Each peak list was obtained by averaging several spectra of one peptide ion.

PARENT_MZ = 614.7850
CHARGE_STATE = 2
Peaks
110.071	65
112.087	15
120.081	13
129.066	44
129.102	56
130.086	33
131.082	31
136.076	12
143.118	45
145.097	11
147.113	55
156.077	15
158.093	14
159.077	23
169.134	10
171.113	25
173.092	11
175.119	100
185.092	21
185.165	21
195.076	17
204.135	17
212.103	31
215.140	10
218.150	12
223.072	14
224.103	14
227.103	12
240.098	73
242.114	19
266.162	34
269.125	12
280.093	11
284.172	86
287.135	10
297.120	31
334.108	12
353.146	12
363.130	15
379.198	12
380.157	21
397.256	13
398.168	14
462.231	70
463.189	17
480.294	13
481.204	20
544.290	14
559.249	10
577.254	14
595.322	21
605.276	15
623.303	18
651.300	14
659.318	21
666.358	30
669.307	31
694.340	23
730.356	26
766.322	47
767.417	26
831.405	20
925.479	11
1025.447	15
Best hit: Q(-17.03)QGTTADM(+15.99)IHK (high)
Modified residues: cyclisation to pyroglutamate on Q1 and oxidation on M8 | Chemical formula: C50H81N15O19S | Monoisotopic mass: 1227.5554 Da | Species: Escherichia coli | Residues whose order the peaks leave open: Q1-Q2
Assigned peaks: 110.071 (imm(H)); 129.102 (y1-H2O); 130.086 (y1-NH3); 147.113 (y1); 212.103 (a2); 223.072 (b2-NH3); 240.098 (b2); 266.162 (y2-H2O); 269.125 (a3); 280.093 (b3-NH3); 284.172 (y2); 287.135 (internal QGT); 297.120 (b3); 334.108 (internal ADM(+15.99)); 380.157 (b4-H2O); 397.256 (y3); 398.168 (b4); 480.294 (y4-CH4SO); 481.204 (b5-H2O); 544.290 (y4); 595.322 (y5-CH4SO); 659.318 (y5); 666.358 (y6-CH4SO); 730.356 (y6); 831.405 (y7); 925.479 (y9-CH4SO)

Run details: Species sampled: Escherichia coli. These are HCD spectra.